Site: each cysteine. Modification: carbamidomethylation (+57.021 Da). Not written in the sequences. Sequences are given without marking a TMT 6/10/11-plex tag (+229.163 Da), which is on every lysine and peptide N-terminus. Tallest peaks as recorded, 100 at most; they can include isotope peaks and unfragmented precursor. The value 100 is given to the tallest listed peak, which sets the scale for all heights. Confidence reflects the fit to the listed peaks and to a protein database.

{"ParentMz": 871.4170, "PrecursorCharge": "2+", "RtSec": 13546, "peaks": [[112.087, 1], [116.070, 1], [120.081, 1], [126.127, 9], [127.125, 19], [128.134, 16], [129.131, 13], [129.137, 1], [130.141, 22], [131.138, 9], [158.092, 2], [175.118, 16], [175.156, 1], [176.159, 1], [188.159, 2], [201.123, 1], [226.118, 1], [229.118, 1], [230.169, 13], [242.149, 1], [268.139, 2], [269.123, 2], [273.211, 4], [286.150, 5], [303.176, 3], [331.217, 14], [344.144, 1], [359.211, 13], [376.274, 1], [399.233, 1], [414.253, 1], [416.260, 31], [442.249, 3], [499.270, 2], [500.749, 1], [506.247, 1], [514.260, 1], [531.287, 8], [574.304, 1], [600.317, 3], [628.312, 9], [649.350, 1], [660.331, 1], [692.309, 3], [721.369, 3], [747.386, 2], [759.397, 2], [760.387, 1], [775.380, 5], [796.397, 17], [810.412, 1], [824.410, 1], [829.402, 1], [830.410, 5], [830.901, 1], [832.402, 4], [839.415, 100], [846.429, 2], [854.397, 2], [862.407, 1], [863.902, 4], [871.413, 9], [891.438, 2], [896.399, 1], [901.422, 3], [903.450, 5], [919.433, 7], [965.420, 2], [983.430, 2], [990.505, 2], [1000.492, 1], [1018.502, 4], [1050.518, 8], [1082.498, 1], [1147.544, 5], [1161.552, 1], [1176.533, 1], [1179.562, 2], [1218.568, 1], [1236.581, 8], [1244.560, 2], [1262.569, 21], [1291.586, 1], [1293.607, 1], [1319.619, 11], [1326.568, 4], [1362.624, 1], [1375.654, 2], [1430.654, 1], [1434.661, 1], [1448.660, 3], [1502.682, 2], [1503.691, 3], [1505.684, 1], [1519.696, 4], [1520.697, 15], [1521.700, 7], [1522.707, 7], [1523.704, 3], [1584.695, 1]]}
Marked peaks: 175.118 y1 +R, 303.176 y2 +Q, 416.260 y3 +I, 531.287 y4 +D, 660.331 y5 +E, 759.397 y6 +V, 846.429 y7 +S, 903.450 y8 +G, 1050.518 y9 +F, 1179.562 y10 +E, 1236.581 y11 +G, 359.211 b1 +E, 506.247 b2 +M[+15.9949], 692.309 b4 +GE, 896.399 b6 +FG, 983.430 b7 +S, 1082.498 b8 +V, 1326.568 b10 +ED, 158.092 y1-NH3, 286.150 y2-NH3, 399.233 y3-NH3, 514.260 y4-NH3, 829.402 y7-NH3, 1161.552 y10-H2O, 1218.568 y11-H2O, 1319.619 y12-CH4SO, 442.249 b2-CH4SO, 499.270 b3-CH4SO, 628.312 b4-CH4SO, 775.380 b5-CH4SO, 832.402 b6-CH4SO, 919.433 b7-CH4SO, 965.420 b7-H2O, 1018.502 b8-CH4SO, 1147.544 b9-CH4SO, 1262.569 b10-CH4SO, 1375.654 b11-CH4SO, 331.217 a1, 839.415 prec-CH4SO(2+), 862.407 prec-H2O(2+), 871.413 prec(2+), 344.144 int. VED, 112.087 immonium R-NH3, 120.081 immonium F, 230.169 intact tag, 126.127 reporter, 127.125 reporter, 128.134 reporter, 129.131 reporter, 129.137 reporter, 130.141 reporter, 131.138 reporter
Leading candidate: EM[+15.9949]GEFGSVEDIQR
Probability: 0.99
Mass error: +0.2 ppm | Explained intensity: 78% | Backbone bonds with an ion: 12 of 12 | Protein match: Intraflagellar transport protein 74 (IFT74, Q6RCE1) | Residues: 526-538 | Species: Chlamydomonas reinhardtii

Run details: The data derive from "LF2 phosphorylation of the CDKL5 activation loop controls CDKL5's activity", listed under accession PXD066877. The sample is from Chlamydomonas reinhardtii. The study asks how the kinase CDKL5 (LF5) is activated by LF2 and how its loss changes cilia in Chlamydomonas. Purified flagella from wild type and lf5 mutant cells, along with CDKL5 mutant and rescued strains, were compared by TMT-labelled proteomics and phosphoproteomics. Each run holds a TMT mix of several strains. Recorded for this sample: method: TMT 6-plex, Q Exactive Plus. Enzyme used for proteolysis: trypsin. Acquired with HCD fragmentation.